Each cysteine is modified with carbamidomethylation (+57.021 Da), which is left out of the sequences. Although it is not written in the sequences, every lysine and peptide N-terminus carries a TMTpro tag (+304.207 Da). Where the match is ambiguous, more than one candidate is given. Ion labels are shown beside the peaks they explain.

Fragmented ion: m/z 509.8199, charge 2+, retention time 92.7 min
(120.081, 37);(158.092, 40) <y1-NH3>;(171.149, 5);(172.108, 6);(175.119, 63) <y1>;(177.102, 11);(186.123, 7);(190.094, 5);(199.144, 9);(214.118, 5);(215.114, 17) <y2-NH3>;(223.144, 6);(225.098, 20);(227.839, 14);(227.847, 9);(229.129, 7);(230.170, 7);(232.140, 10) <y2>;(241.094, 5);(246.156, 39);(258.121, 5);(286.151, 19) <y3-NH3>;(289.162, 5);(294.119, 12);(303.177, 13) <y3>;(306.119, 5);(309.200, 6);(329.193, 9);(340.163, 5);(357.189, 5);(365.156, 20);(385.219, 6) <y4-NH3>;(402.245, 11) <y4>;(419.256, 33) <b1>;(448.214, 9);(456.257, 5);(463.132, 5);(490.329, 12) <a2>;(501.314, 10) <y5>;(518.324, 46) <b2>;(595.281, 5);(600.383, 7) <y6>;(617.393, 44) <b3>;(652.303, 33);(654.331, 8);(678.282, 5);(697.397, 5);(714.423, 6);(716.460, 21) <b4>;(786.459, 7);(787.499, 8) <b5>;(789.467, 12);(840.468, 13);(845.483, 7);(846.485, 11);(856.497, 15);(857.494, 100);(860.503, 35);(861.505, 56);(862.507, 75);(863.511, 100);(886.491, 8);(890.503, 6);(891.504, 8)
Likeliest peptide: NVVVAGR
P(correct): 99%
PTMs: only the fixed ones
Mass error: -0.3 ppm
Intensity explained: 31%
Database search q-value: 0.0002
Precursor neutral mass: 1017.625 Da
Residues the ladder does not order: none

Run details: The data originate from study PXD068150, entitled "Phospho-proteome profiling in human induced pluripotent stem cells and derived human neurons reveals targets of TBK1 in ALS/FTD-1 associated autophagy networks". Sample source (organism): Homo sapiens. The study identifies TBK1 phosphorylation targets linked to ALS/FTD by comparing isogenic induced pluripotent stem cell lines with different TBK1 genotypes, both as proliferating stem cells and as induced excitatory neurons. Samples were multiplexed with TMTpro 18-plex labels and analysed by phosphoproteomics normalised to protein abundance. Sample conditions: method: TMTpro 18-plex, Orbitrap HCD MS2. Protease for the digest: trypsin. Fragmentation was carried out by HCD.